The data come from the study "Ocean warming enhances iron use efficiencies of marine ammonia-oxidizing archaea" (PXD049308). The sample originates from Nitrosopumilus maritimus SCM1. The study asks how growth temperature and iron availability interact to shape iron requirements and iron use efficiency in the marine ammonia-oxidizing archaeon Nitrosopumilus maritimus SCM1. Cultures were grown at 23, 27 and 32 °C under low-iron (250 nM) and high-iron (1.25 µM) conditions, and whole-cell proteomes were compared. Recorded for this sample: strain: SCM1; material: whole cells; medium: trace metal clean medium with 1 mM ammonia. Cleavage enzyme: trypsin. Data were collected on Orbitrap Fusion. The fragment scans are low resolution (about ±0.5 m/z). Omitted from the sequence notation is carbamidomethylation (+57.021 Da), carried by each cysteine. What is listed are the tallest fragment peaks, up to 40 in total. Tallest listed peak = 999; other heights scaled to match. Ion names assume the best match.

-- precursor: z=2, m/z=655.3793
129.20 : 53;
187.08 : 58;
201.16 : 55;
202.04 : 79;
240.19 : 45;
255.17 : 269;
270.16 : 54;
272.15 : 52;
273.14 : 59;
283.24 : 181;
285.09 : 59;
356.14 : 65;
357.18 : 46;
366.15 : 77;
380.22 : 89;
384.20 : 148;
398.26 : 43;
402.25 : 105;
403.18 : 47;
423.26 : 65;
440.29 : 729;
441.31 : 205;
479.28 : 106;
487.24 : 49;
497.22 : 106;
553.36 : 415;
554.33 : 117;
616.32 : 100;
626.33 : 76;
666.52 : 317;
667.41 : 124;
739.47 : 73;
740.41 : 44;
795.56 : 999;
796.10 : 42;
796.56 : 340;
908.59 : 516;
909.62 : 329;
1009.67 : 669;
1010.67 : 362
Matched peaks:
272.15  y2
440.29  y4
553.36  y5
666.52  y6
795.56  y7
398.26  y7++
908.59  y8
1009.67  y9
202.04  b3
402.25  b5
255.17  y2-NH3
423.26  y4-NH3
283.24  b4-H2O
384.20  b5-H2O
497.22  b6-H2O
626.33  b7-H2O
739.47  b8-H2O
273.14  a4
487.24  a6
616.32  a7
441.31  y4 isotope
554.33  y5 isotope
667.41  y6 isotope
740.41  b8-H2O isotope
909.62  y8 isotope
1010.67  y9 isotope
Hits:
#1 GGSVTIEIIPAPR (0.99)
Modified residues: none
Precursor error: +3.0 ppm
Backbone bonds with an ion: 8 of 12
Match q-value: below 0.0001
Taxon: Nitrosopumilus maritimus